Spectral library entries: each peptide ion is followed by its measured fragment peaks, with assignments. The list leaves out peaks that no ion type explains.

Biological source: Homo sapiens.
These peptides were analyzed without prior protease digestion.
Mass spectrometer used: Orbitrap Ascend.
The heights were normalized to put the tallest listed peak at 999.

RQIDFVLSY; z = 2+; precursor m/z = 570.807
```
(120.081, 315) [imm(F)]
(136.076, 495) [imm(Y)]
(173.129, 80) [int. LS-CO]
(182.081, 442) [y1]
(201.125, 57) [int. LS]
(251.104, 79) [y2-H2O]
(269.114, 384) [y2]
(513.277, 127) [b4]
(561.806, 79) [p-H2O 2+]
(660.347, 384) [b5]
(731.422, 119) [a6]
(759.417, 999) [b6]
(844.507, 337) [a7]
(872.501, 826) [b7]
(941.520, 232) [b8-H2O]
(959.532, 127) [b8]
```
Posterior probability: 0.99

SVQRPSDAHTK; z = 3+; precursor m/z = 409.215
```
(110.071, 160) [imm(H)]
(129.103, 101) [y1-H2O]
(130.086, 48) [y1-NH3]
(147.113, 36) [y1]
(159.113, 960) [a2]
(187.108, 55) [b2]
(230.150, 39) [y2-H2O]
(248.161, 115) [y2]
(310.151, 31) [int. AHT]
(385.219, 51) [y3]
(438.246, 41) [y4-H2O]
(456.257, 44) [y4]
(511.263, 466) [y9-H2O 2+]
(511.754, 170) [y9-NH3 2+]
(520.268, 999) [y9 2+]
(569.803, 122) [y10 2+]
(755.369, 74) [y7]
```
Posterior probability: 0.99

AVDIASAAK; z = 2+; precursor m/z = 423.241
```
(129.102, 224) [y1-H2O]
(130.086, 41) [y1-NH3]
(143.118, 568) [a2]
(147.113, 76) [y1]
(159.076, 48) [int. AS]
(171.113, 91) [b2]
(201.123, 127) [y2-NH3]
(218.150, 60) [y2]
(229.118, 61) [int. DI]
(286.141, 89) [b3]
(289.187, 57) [y3]
(300.155, 36) [int. DIA]
(376.218, 102) [y4]
(447.256, 204) [y5]
(560.343, 165) [y6]
(675.367, 999) [y7]
```
Posterior probability: 0.99

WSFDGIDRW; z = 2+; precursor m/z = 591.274
```
(120.081, 999) [imm(F)]
(159.092, 277) [imm(W)]
(246.124, 69) [a2]
(274.119, 129) [b2]
(361.199, 56) [y2]
(476.225, 71) [y3]
(646.331, 417) [y5]
(761.359, 305) [y6]
(908.429, 580) [y7]
(977.452, 41) [b8]
(995.459, 417) [y8]
```
Posterior probability: 0.99